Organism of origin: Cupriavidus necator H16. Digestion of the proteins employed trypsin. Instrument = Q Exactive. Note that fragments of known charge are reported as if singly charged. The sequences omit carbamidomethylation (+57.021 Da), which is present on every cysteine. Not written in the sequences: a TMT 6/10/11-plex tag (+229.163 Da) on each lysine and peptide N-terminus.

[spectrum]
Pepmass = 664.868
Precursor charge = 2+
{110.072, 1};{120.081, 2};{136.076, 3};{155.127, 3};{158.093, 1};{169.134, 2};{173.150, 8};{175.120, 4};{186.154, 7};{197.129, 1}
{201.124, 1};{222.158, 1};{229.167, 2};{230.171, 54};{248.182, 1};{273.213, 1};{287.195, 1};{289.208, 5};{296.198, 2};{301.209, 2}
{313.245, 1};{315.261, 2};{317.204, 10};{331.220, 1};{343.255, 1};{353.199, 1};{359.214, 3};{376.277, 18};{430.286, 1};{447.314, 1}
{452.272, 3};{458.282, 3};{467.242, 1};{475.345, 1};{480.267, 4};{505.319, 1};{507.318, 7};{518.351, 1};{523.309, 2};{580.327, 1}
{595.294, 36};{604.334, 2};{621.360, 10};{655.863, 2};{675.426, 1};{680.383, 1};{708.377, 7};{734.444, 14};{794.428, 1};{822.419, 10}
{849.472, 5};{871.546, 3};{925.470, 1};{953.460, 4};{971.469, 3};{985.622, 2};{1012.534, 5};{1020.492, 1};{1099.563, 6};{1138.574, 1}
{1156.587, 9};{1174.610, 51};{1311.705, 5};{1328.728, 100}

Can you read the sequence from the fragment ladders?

A precursor at m/z 664.868 with charge 2+ means a neutral mass of 1327.721 Da.

y-ion series, C-terminus onward, starting at 19.018 (water plus a proton):
y1 376.277: +357.259 = K(+229.16)
y2 507.318: +131.041 = M
y3 621.360: +114.042 = N
y4 734.444: +113.084 = L/I
y5 849.472: +115.028 = D
y6 1012.534: +163.062 = Y
From the last y ion to the intact peptide (MH+): 316.19 = S with the terminal +229.16

b ladder from the N-terminus, baseline proton = 1.007:
b1 317.204: +316.197 = S with the terminal +229.16
b2 480.267: +163.063 = Y
b3 595.294: +115.027 = D
b4 708.377: +113.083 = L/I
b5 822.419: +114.042 = N
b6 953.460: +131.041 = M
Subtracting water and the last b ion from MH+: 357.26 = K(+229.16)

Peptide match SYDINMK; calc. mass 1327.721 Da. These steps cannot tell L from I.

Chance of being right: 99%
Interpreted peaks:
* 376.277 = y1
* 507.318 = y2
* 621.360 = y3
* 734.444 = y4
* 849.472 = y5
* 1012.534 = y6
* 317.204 = b1
* 480.267 = b2
* 595.294 = b3
* 708.377 = b4
* 822.419 = b5
* 953.460 = b6
* 604.334 = y3-NH3
* 359.214 = y4-NH3++
* 289.208 = a1
* 452.272 = a2
* 680.383 = a4
* 794.428 = a5
* 925.470 = a6
* 655.863 = p-H2O++
* 1328.728 = p
* 136.076 = immonium Y
* 230.171 = intact tag